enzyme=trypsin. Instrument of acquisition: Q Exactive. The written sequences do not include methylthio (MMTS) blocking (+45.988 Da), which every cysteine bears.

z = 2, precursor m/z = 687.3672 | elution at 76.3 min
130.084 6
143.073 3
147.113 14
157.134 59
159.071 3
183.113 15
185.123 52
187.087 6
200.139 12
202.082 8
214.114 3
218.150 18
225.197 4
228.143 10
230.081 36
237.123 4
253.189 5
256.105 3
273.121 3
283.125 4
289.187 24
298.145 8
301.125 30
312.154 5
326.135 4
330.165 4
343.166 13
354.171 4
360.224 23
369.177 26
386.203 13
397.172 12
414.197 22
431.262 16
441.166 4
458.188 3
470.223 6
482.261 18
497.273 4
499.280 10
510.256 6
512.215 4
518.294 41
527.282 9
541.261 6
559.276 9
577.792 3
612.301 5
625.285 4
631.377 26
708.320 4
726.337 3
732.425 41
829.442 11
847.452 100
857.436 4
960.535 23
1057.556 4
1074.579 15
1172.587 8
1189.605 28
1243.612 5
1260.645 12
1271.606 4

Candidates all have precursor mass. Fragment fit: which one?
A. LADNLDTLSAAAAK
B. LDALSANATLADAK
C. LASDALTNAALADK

A: LADNLDTLSAAAAK. b and y ion matches: 15 for A, 5 for B and 4 for C.

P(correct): 99%
Explained peaks:
130.08,y1-NH3
147.11,y1
157.13,a2
200.14,y2-H2O
218.15,y2
289.19,y3
312.15,int LDT-H2O
330.17,int LDT
360.22,y4
386.20,a4
397.17,b4-NH3
414.20,b4
431.26,y5
458.19,int DNLD
510.26,b5-NH3
518.29,y6
527.28,b5
625.29,b6-NH3
631.38,y7
726.34,b7-NH3
732.43,y8
829.44,y9-H2O
847.45,y9
960.54,y10
1057.56,y11-NH3
1074.58,y11
1172.59,y12-NH3
1189.61,y12
1243.61,y13-NH3
1260.65,y13